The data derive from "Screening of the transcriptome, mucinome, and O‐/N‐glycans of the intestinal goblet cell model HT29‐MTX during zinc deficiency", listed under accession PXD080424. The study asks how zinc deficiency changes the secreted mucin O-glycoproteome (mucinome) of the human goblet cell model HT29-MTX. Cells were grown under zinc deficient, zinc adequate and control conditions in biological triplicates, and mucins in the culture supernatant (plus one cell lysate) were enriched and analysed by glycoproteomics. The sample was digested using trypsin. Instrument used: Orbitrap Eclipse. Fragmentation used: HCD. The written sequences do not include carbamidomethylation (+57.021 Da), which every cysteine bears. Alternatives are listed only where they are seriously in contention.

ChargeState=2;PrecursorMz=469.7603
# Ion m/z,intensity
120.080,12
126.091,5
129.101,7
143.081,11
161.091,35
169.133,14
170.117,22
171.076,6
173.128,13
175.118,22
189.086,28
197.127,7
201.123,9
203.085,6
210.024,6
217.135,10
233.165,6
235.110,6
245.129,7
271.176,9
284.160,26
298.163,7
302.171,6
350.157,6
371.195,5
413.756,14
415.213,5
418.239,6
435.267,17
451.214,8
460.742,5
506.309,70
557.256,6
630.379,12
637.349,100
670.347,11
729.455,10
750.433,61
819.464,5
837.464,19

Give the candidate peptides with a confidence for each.
TSLMAFLR - 99%

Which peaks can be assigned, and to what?
175.118: y1; 435.267: y3; 506.309: y4; 637.349: y5; 750.433: y6; 837.464: y7; 189.086: b2; 302.171: b3; 271.176: y2-NH3; 418.239: y3-NH3; 819.464: y7-H2O; 171.076: b2-H2O; 284.160: b3-H2O; 161.091: a2; 173.128: SL-CO internal; 201.123: SL internal; 203.085: MA internal; 120.080: immonium F

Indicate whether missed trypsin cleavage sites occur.
It has none.

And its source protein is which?
Breast carcinoma-amplified sequence 1 (BCAS1, O75363), residues 441 to 448.